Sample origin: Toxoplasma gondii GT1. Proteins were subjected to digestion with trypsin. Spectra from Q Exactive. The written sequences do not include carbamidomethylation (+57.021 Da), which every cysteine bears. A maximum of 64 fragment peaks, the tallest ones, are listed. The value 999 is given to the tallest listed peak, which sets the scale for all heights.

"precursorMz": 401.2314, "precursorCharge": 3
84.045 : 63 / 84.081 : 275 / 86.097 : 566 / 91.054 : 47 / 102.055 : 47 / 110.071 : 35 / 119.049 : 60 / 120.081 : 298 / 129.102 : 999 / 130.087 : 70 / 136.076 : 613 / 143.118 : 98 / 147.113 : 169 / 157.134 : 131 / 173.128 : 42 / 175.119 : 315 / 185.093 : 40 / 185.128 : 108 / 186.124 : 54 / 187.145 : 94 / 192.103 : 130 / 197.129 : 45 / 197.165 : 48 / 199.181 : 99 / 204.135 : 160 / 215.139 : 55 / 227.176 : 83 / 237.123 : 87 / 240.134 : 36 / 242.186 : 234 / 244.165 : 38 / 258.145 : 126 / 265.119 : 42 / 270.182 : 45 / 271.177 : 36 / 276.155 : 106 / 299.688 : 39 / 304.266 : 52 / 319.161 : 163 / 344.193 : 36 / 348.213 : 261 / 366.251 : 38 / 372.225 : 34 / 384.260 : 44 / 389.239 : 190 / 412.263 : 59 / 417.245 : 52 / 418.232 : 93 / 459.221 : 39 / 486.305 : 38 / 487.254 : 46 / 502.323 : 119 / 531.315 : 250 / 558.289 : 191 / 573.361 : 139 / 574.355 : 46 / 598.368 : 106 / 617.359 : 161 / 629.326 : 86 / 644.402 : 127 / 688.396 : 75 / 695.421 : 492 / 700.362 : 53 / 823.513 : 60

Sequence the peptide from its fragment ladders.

The neutral mass is 1200.672 Da for the 3+ precursor at m/z 401.2314.

y series | from C-terminus | start H2O + H+ (19.018):
y1 147.113: +128.095 = K
y2 276.155: +129.042 = E
y3 389.239: +113.084 = L/I
y4 502.323: +113.084 = L/I
y5 573.361: +71.038 = A
y6 644.402: +71.041 = A
Subtract the last y ion from the whole peptide (MH+): 557.28 = residues not identified by this step

The b-ion series, read from the N-terminus, with a start of 1.007 (one proton):
b? 372.225: +371.218 = residues not identified by this step
b? 487.254: +115.029 = D
b? 558.289: +71.035 = A
b? 629.326: +71.037 = A
b? 700.362: +71.036 = A

Result: [371.218 Da]DAAALLEK, incomplete where a mass is shown. Any L could be I.

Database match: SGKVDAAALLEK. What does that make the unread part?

The gap of 371.218 is SGKV, calculated 371.217.
Its calculated mass is 1200.671 Da, and the precursor gives 1200.672.

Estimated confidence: very strong
Assigned peaks: 84.045 -> immonium E-18, 84.081 -> immonium K-17, 86.097 -> immonium L/I, 102.055 -> immonium E, 129.102 -> y1-18, 130.087 -> y1-17, 147.113 -> y1, 258.145 -> y2-18, 276.155 -> y2, 372.225 -> b4, 389.239 -> y3, 487.254 -> b5, 502.323 -> y4, 558.289 -> b6, 573.361 -> y5, 629.326 -> b7, 644.402 -> y6, 700.362 -> b8